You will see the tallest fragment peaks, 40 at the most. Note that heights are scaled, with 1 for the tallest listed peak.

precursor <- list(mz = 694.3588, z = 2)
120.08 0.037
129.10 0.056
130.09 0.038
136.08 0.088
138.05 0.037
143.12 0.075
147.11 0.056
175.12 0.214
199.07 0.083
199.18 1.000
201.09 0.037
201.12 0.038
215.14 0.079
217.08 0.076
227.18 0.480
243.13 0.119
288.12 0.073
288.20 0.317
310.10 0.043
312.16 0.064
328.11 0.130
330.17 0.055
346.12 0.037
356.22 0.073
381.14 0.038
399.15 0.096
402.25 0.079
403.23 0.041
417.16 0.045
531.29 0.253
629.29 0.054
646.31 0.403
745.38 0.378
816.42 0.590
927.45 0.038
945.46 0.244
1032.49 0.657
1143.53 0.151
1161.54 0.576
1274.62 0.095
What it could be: {"LLESEAVN[Deamidated]ENLR": 0.90, "LLESEAVNEN[Deamidated]LR": 0.05}
Modified residues: deamidation on N8
Intensity explained: 91%
Cleavages seen: 11 of 11
Protein match: Kinesin-like protein KIF21A (KIF21A, Q7Z4S6)
Precursor neutral mass: 1386.703 Da
Residues whose order the peaks leave open: none
Peaks accounted for, taking the likeliest candidate: y1 = 175.12, int(ES-H2O) = 199.07, a2 = 199.18, int(EA) = 201.09, int(LE-CO) = 215.14, int(ES) = 217.08, b2 = 227.18, int(LE) = 243.13, int(SEA) = 288.12, y2 = 288.20, int(LES-H2O) = 312.16, int(ESE-H2O) = 328.11, int(LES) = 330.17, int(ESE) = 346.12, b3 = 356.22, y3 = 402.25, int(ESEA) = 417.16, y4 = 531.29, y5-NH3 = 629.29, y5 = 646.31, y6 = 745.38, y7 = 816.42, y8-H2O = 927.45, y8 = 945.46, y9 = 1032.49, y10-H2O = 1143.53, y10 = 1161.54, y11 = 1274.62

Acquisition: Sample species: Homo sapiens. Sample details: clinical group: histologically normal; time: fetal; material: brain; extract: basic reversed-phase peptide fractionation; method: basic reversed-phase fractionation, LTQ Orbitrap Elite; fraction: 16. Proteins were subjected to digestion with trypsin. Precursors were fragmented using HCD.